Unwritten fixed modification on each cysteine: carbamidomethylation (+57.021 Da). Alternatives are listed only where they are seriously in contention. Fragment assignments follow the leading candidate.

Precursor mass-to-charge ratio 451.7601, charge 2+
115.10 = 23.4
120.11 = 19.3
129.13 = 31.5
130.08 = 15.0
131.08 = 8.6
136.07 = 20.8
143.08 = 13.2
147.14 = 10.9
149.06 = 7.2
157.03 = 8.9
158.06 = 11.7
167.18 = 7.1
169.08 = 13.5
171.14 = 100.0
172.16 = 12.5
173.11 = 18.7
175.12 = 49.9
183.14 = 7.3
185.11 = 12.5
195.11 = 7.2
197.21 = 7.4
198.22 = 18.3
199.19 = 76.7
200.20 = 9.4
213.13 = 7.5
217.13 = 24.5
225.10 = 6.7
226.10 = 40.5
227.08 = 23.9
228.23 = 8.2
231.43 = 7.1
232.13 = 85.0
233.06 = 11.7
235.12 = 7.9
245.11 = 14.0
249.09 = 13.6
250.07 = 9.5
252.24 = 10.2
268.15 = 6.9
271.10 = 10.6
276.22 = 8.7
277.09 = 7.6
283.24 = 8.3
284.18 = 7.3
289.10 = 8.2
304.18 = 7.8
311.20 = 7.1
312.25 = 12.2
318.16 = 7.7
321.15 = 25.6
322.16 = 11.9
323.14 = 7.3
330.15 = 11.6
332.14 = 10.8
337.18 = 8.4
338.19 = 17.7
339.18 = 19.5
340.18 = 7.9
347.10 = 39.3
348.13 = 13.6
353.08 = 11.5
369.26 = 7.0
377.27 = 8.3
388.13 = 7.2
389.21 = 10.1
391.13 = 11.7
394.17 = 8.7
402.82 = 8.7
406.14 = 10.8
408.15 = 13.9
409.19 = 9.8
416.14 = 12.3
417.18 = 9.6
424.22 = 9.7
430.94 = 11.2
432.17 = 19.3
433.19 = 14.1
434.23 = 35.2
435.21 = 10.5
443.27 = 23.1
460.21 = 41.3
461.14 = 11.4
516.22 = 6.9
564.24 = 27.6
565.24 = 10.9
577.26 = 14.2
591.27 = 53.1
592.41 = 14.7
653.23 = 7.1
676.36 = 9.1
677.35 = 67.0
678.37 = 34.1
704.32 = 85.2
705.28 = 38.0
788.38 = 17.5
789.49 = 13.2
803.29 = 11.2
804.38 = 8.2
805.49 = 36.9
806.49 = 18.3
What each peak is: 175.12 y1; 232.13 y2; 347.10 y3; 460.21 y4; 591.27 y5; 704.32 y6; 199.19 b2; 312.25 b3; 158.06 y1-NH3; 330.15 y3-NH3; 171.14 a2; 461.14 y4+i; 592.41 y5+i; 705.28 y6+i
Shortlist:
- VVIMLN[Deamidated]GR | secure, 99%
Modified residues: deamidation on N6
Theoretical neutral mass: 901.5055 Da
Mass error: +0.1 ppm
Intensity explained: 35%

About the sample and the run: This sample is of Plasmodium berghei anka origin. Conditions of this sample: strain: ANKA. Fragment masses are of low resolution, good to about 0.5 m/z.